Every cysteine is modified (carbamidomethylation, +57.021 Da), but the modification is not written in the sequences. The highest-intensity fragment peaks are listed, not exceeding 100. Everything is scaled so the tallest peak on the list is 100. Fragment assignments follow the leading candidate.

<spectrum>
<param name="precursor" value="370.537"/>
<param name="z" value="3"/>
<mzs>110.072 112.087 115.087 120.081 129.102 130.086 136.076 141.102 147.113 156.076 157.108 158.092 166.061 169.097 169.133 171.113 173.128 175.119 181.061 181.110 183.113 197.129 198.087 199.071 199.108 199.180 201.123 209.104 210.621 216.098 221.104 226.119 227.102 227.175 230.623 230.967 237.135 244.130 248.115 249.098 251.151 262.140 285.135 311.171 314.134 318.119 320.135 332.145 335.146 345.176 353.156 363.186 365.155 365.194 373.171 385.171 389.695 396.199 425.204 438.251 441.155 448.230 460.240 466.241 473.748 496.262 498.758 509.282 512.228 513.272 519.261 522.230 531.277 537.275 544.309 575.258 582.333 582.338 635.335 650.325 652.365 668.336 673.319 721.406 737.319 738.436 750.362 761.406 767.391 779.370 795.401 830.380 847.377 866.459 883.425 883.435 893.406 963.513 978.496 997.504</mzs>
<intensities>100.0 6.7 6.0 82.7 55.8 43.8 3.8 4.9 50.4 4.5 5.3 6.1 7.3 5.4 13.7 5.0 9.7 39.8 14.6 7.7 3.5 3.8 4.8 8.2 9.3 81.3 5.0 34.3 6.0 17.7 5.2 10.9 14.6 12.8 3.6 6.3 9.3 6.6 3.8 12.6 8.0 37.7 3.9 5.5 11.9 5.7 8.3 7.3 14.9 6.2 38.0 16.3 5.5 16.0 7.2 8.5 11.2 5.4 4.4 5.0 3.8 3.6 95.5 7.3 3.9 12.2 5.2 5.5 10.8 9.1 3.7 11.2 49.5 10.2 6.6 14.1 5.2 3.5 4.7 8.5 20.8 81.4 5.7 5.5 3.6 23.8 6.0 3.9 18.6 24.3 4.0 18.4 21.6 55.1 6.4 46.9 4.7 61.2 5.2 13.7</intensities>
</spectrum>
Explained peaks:
m/z 147.113: y1
m/z 262.140: y2
m/z 363.186: y3
m/z 460.240: y4
m/z 230.623: y4²⁺
m/z 531.277: y5
m/z 668.336: y6
m/z 883.425: y8
m/z 498.758: y9²⁺
m/z 227.175: b2
m/z 129.102: y1-H2O
m/z 130.086: y1-NH3
m/z 244.130: y2-H2O
m/z 345.176: y3-H2O
m/z 650.325: y6-H2O
m/z 779.370: y7-NH3
m/z 389.695: y7-H2O²⁺
m/z 978.496: y9-H2O
m/z 199.180: a2
m/z 314.134: internal PTD
m/z 335.146: internal SQH-H2O
m/z 353.156: internal SQH
m/z 385.171: internal APTD
m/z 466.241: internal LSQH
m/z 110.072: immonium H
Possible sequences:
* LLSQHAPTDK (0.99)
Calculated mass: 1108.5877 Da; Explained intensity: 47%

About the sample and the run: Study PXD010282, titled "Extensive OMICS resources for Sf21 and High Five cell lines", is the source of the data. The study covers Spodoptera frugiperda and Trichoplusia ni. For digestion, trypsin was used. These are deconvoluted peaks, so an ion of higher charge, the precursor included, can appear at its 1+ m/z.